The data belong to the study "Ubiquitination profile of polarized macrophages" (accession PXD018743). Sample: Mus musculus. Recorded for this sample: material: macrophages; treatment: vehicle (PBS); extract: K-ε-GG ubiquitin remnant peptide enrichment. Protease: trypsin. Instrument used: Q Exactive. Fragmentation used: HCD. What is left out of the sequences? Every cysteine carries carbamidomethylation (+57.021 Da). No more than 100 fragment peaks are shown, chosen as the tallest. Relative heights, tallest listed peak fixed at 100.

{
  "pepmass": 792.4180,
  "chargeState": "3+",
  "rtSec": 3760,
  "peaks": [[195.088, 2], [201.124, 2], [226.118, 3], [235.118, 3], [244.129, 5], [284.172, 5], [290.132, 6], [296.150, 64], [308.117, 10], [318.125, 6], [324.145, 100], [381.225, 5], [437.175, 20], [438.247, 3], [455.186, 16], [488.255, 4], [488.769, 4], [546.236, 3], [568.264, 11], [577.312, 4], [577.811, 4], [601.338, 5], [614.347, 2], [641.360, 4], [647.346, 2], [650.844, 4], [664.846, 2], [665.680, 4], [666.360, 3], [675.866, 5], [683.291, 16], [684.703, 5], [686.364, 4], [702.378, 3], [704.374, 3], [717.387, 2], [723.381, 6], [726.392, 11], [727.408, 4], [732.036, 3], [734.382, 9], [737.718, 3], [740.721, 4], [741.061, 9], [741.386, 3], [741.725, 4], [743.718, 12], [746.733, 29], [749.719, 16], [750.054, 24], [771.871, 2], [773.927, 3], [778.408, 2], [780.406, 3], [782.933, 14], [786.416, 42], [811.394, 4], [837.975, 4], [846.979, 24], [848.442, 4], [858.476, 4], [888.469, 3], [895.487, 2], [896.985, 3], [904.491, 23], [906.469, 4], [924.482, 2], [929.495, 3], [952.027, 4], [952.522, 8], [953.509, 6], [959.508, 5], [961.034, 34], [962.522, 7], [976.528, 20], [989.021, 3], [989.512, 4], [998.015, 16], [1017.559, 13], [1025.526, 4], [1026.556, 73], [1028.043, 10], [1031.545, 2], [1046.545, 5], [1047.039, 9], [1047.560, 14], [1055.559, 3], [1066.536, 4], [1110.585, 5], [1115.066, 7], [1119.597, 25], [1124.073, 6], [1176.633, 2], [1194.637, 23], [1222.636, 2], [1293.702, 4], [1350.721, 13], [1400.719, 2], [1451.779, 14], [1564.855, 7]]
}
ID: HWMLDKLTGVFAPRPSTGPHK, high
Theoretical neutral mass: 2374.2368 Da; Error: -2.0 ppm; Share of listed intensity explained: 78%; Backbone bonds with an ion: 17 of 20; Organism: Mus musculus; Precursor neutral mass: 2374.232 Da; Order not fixed by the main ion series: P13-R14, P15-T17
What each peak is: b(2) 324.145 | y(19)^2+ 1026.556 | a(2) 296.150 | parent-H2O^3+ 786.416 | y(18)^2+ 961.034 | y(20)^3+ 746.733 | y(20)^2+ 1119.597 | y(16)^2+ 846.979 | y(11) 1194.637 | y(17)^2+ 904.491 | b(3)-H2O 437.175 | y(9) 976.528 | b(3) 455.186 | b(18)^2+ 998.015 | b(5) 683.291 | y(10) 1047.560 | y(15)^2+ 782.933 | y(14) 1451.779 | y(13) 1350.721 | y(19)-H2O^2+ 1017.559 | y(14)^2+ 726.392 | b(4) 568.264 | b(19)^2+ 13C 1047.039 | y(18)-NH3^2+ 952.522 | y(15) 1564.855 | b(20)^2+ 1115.066 | y(7) 723.381 | int WM 318.125 | int WM-CO 290.132 | y(3) 381.225 | y(13)^2+ 675.866 | y(9)-NH3 959.508 | y(2) 284.172 | y(19)^3+ 684.703 | b(19)^2+ 1046.545 | y(20)-H2O^2+ 1110.585 | int DK 244.129 | y(16)-H2O^2+ 837.975 | b(8) 1025.526 | y(18)-H2O^2+ 952.027 | b(6) 811.394 | b(18)-NH3^2+ 989.512 | b(7)-H2O 906.469 | y(12) 1293.702 | y(9)^2+ 488.769 | int MLDK 488.255 | y(4) 438.247 | y(15)-H2O^2+ 773.927 | int PH 235.118 | int WMLD 546.236 | b(18)-H2O^2+ 989.021 | b(11)^2+ 664.846 | y(17)-H2O^2+ 895.487 | b(7) 924.482 | y(14)-H2O^2+ 717.387 | y(12)^2+ 647.346 | y(11)-H2O 1176.633